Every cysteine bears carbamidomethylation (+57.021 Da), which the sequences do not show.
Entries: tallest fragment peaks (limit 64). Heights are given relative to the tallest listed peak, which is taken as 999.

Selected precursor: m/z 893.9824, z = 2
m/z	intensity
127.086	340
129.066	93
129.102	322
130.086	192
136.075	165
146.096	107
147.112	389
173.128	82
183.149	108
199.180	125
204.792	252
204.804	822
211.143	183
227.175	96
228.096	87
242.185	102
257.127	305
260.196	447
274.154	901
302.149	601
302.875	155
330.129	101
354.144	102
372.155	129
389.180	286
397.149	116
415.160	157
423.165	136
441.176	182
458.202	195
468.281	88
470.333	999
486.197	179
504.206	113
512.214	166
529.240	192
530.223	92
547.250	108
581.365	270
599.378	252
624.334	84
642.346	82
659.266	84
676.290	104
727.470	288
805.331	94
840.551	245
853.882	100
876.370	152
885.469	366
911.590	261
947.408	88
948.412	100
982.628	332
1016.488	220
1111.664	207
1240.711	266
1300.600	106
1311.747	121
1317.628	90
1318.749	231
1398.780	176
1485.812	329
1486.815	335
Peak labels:
147.112  y1 +K
260.196  y2 +I
470.333  y4 +PI
599.378  y5 +E
727.470  y6 +K
840.551  y7 +L
911.590  y8 +A
982.628  y9 +A
1111.664  y10 +E
1240.711  y11 +E
1311.747  y12 +A
1398.780  y13 +S
1485.812  y14 +S
302.149  b2 +[Delta:H(2)C(2)]-QF
389.180  b3 +S
547.250  b5 +SA
676.290  b6 +E
805.331  b7 +E
876.370  b8 +A
947.408  b9 +A
1317.628  b12 +LKE
129.102  y1-H2O
130.086  y1-NH3
242.185  y2-H2O
581.365  y5-H2O
372.155  b3-NH3
458.202  b4-H2O
529.240  b5-H2O
530.223  b5-NH3
659.266  b6-NH3
1300.600  b12-NH3
127.086  a1
274.154  a2
885.469  p-NH3^2
183.149  internal-PI-CO
199.180  internal-II-CO
211.143  internal-PI
227.175  internal-II
330.129  internal-AEE
468.281  internal-LKEP
948.412  b9+i
1486.815  y14+i
Ranking:
* [Delta:H(2)C(2)]-QFSSAEEAALKEPIIK (0.85)
Modified residues: an acetaldehyde adduct on the N-terminus
Calculated monoisotopic mass: 1785.9513 Da
Error: -0.6 ppm
Share of listed intensity explained: 72%
Cleavages seen: 13 of 15
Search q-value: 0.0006
Source protein: Methylcrotonoyl-CoA carboxylase beta chain, mitochondrial (Mccc2, Q3ULD5)
Position in protein: 496-511
Measured neutral mass: 1785.950 Da
Residues whose order the peaks leave open: Q1-F2, P13-I14

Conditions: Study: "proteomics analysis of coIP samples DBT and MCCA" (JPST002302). The biological source of the sample is Mus musculus. Sample conditions: genotype: wild type; treatment: anti-MCCA antibody pull-down. Proteins were proteolysed with trypsin. The instrument in this experiment was Q Exactive; ions were fragmented by HCD.